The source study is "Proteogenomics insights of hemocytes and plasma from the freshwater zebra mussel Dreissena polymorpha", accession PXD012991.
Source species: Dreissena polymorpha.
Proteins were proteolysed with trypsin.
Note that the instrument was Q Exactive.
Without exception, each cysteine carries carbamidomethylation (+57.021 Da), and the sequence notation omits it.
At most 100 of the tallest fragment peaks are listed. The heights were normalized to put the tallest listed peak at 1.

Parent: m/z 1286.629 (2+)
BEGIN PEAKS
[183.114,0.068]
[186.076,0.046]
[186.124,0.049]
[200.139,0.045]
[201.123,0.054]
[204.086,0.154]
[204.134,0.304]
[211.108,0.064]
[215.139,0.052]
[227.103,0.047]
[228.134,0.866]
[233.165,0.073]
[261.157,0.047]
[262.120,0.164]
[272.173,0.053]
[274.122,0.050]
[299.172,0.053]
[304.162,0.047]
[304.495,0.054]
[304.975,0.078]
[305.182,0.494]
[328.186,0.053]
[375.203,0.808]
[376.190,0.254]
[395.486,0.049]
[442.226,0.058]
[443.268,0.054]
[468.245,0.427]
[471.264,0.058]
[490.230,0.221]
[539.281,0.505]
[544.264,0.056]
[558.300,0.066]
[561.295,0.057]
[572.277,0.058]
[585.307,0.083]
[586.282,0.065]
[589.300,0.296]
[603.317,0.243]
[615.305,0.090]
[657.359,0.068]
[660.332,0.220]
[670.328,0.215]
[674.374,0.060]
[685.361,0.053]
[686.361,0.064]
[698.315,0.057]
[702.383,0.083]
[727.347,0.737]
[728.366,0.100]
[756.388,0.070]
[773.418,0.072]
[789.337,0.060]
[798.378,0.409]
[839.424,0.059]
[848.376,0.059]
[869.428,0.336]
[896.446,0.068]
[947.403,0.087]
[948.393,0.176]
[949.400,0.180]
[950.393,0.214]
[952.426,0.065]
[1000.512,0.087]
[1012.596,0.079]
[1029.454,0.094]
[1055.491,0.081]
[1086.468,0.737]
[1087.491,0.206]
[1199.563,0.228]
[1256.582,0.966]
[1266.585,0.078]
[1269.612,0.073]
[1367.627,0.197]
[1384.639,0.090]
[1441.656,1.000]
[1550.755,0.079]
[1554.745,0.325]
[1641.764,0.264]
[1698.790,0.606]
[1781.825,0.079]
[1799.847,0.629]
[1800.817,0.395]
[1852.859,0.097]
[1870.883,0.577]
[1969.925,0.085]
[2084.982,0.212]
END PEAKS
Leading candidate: LNFIDVATGSLGQGLGCAAGMAYTGK, 99%
Elemental formula: C111H178N30O36S2
Calculated mass: 2571.2461 Da
Backbone bonds with an ion: 23 of 25
Observed mass: 2571.243 Da
Ion assignments: 204.13 [y2], 305.18 [y3], 468.25 [y4], 539.28 [y5], 670.33 [y6], 727.35 [y7], 798.38 [y8], 869.43 [y9], 1029.45 [y10], 1086.47 [y11], 1199.56 [y12], 1256.58 [y13], 1384.64 [y14], 1441.66 [y15], 1554.75 [y16], 1641.76 [y17], 1698.79 [y18], 1799.85 [y19], 1870.88 [y20], 1969.93 [y21], 2084.98 [y22], 228.13 [b2], 375.20 [b3], 603.32 [b5], 702.38 [b6], 773.42 [b7], 186.12 [y2-H2O], 1367.63 [y14-NH3], 1781.83 [y19-H2O], 1852.86 [y20-H2O], 211.11 [b2-NH3], 471.26 [b4-NH3], 585.31 [b5-H2O], 586.28 [b5-NH3], 685.36 [b6-NH3], 756.39 [b7-NH3], 1000.51 [b10-H2O], 200.14 [a2], 183.11 [internal SL-H2O], 201.12 [internal SL], 262.12 [internal NF], 299.17 [internal LGQ], 328.19 [internal IDV], 376.19 [internal FID], 490.23 [internal NFID]